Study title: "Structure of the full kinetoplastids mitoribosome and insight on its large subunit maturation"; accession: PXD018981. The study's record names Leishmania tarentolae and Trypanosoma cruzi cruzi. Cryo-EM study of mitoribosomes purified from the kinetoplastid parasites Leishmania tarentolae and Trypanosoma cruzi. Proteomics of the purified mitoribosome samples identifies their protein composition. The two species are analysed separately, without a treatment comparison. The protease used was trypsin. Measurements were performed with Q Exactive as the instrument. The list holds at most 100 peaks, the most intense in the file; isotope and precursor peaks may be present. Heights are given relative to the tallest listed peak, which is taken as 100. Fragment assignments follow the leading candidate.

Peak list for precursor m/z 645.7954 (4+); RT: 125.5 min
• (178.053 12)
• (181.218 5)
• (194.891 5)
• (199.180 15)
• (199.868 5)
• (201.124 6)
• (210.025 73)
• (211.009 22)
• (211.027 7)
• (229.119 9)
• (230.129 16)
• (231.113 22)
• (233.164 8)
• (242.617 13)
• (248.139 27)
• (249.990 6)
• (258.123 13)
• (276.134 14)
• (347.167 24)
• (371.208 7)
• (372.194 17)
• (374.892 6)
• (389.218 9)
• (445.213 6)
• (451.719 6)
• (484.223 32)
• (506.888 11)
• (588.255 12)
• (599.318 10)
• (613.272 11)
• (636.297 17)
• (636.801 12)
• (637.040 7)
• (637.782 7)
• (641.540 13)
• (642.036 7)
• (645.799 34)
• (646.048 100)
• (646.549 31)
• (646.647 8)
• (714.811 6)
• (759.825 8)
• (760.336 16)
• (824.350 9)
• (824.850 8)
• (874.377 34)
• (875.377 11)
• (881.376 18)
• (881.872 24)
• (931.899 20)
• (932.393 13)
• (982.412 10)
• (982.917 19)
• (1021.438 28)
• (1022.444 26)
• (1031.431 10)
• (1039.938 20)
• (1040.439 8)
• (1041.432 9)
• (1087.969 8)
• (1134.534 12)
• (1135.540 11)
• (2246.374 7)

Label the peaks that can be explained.
y8: 874.377
y4: 484.223
y9: 1021.438
a2: 248.139
y9 iso1: 1022.444
y15(2+) iso1: 881.872
y3: 347.167
y18(2+): 1039.938
y16(2+): 931.899
y17(2+) iso1: 982.917
y15(2+): 881.376
y11(2+): 636.297
b3-NH3: 372.194
y6: 760.336
b2: 276.134
b2-H2O: 258.123
y16(2+) iso1: 932.393
p-NH3(4+): 641.540
y4(2+): 242.617
y11(2+) iso1: 636.801
y10: 1134.534
y10 iso1: 1135.540
y8 iso1: 875.377
y13(3+): 506.888
y5: 613.272
y18-NH3(2+): 1031.431
b5-H2O: 599.318
y17(2+): 982.412
y14(2+): 824.350
b3: 389.218
int LD: 229.119
y14(2+) iso1: 824.850
y19-NH3(2+): 1087.969
y18(2+) iso1: 1040.439
y13(2+): 759.825
b3-H2O: 371.208
b12-H2O(2+): 714.811
int LD-CO: 201.124

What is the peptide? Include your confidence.
* QFILDTTNESC(+57.02)HLFGGFEHGDR	0.99